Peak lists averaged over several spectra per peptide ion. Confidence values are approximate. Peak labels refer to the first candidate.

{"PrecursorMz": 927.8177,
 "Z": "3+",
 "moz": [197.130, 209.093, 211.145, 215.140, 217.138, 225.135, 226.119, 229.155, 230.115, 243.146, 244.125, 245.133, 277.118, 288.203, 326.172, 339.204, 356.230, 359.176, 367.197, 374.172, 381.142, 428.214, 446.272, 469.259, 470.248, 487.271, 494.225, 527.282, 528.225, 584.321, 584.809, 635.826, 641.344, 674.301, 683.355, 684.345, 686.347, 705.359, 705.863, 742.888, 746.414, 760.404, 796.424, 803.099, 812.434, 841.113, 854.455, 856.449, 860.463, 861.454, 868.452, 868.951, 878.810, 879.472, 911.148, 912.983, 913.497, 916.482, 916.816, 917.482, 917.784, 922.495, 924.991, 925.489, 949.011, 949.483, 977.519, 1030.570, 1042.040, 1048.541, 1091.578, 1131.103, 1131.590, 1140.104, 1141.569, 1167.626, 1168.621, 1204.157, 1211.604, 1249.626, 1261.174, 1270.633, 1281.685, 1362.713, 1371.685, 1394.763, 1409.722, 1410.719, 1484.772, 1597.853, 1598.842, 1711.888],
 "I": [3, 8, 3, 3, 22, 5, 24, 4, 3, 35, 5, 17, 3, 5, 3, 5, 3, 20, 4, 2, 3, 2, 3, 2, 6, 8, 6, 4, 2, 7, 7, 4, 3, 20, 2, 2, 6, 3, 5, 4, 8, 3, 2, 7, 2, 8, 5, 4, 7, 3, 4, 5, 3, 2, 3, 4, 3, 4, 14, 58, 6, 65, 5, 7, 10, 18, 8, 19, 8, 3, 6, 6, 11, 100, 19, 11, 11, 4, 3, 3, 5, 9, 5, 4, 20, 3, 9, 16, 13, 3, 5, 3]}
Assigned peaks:
  288.20 y2+ +IR
  446.27 y4+ +SA
  746.41 y8+
  860.46 y9+ +N
  917.48 y10+ +G
  1030.57 y11+ +L
  1167.63 y12+ +H
  584.32 y12++
  1270.63 y13+ +C
  635.83 y13++
  1371.69 y14+ +T
  686.35 y14++
  1484.77 y15+ +I
  742.89 y15++
  1597.85 y16+ +I
  1711.89 y17+ +N
  856.45 y17++
  912.98 y18++ +L
  977.52 y19++ +E
  1042.04 y20++ +E
  1091.58 y21++ +V
  245.13 b2+ +ML
  359.18 b3+ +N
  487.27 b4+ +K
  469.26 b4-H2O+
  470.25 b4-NH3+
  217.14 a2+
  226.12 internal-GSV-H2O
  244.13 internal-GSV
  356.23 internal-LNK
  861.45 y9+ isotope
  913.50 y18++ isotope
  1168.62 y12+ isotope
  1598.84 y16+ isotope
Top hit: MLNKP(+15.99)VEELNIITCHLGNGGSVSAIR [medium]; M(+15.99)LNKPVEELNIITCHLGNGGSVSAIR [very low]
Too few site-determining ions to place the modification firmly.
Organism: Escherichia coli

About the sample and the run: The sample derives from Escherichia coli. Fragment ions were generated by HCD.